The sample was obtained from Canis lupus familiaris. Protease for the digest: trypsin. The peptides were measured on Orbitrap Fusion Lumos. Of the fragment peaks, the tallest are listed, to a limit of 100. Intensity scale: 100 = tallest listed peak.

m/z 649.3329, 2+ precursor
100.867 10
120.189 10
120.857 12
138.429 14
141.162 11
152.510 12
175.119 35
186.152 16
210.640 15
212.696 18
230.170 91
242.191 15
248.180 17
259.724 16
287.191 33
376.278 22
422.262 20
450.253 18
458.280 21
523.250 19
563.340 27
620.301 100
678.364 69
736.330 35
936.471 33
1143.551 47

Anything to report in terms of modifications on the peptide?
Yes. Reportable: a TMT 6/10/11-plex tag on the N-terminus.

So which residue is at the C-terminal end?
R, arginine.

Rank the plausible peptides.
* (tmt)-GYLDQETSR: 95%

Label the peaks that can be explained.
* 620.301 = y5
* 230.170 = cleaved tag
* 678.364 = b4
* 175.119 = y1
* 287.191 = b1
* 563.340 = b3
* 422.262 = a2
* 450.253 = b2